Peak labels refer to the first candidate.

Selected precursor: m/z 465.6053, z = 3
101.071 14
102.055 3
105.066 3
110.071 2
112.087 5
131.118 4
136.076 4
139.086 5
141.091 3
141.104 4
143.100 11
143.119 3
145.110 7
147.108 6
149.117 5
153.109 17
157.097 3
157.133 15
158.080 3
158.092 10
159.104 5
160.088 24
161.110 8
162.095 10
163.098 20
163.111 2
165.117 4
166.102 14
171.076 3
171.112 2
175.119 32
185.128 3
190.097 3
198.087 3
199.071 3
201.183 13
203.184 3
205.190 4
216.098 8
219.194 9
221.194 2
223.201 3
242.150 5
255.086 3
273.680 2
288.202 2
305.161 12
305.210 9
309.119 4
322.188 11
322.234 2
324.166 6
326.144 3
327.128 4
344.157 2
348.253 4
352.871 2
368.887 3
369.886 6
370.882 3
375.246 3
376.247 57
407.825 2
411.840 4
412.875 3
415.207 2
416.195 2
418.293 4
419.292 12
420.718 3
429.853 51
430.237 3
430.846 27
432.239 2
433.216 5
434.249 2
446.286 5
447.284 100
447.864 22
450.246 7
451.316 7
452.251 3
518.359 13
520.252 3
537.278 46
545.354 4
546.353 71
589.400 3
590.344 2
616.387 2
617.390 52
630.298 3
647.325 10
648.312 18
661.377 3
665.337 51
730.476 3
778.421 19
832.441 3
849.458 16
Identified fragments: b2 (447.284), b3 (546.353), b1 (376.247), b4 (617.390), y5 (665.337), y4 (537.278), y1 (175.119), y6 (778.421), y5-NH3 (648.312), y7 (849.458), int. AI-CO (157.133), Q immonium (101.071), a3 (518.359), a2 (419.292), y2-NH3 (305.161), y2 (322.188), y1-NH3 (158.092), y5-H2O (647.325), cleaved tag (305.210), int. QS (216.098), y3 (450.246), y5-H2O 2+ (324.166), int. IQ (242.150), y3-NH3 (433.216), R-NH3 immonium (112.087), a1 (348.253), int. AV-CO (143.119), int. AI (185.128), y4-NH3 (520.252), a4 (589.400), int. QSQ-H2O (326.144), int. QS-H2O (198.087), b5 (730.476), int. AV (171.112), int. QSQ (344.157)
Leading candidate: (+304.21)-AAVAIQSQFR
P(correct): 0.99
Share of listed intensity explained: 61% | Backbone bonds with an ion: 9 of 9 | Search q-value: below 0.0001 | Stretches of unproven order: none

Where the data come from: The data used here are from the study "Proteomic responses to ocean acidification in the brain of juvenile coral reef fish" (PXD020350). This sample is of Acanthochromis polyacanthus origin. The study examines how elevated CO2 (short-term, long-term developmental and inter-generational exposure) affects the brain proteome of 5-week-old juvenile spiny damselfish whose parents were either behaviourally sensitive or tolerant to elevated CO2. Pools of three brains per treatment and parental phenotype were labelled with iTRAQ 8-plex, giving two experiments (two family lines) each mixing four CO2 treatments for two parental phenotypes. Sample conditions: material: whole brain; time: juvenile, 5 weeks old; extract: protein, tryptic peptides, SCX fractionated; mixed channels: control and elevated CO2 (short-term, long-term, inter-generational) for sensitive and tolerant parental phenotypes. The protease here was trypsin. The mass spectrometer used for acquisition was Q Exactive HF.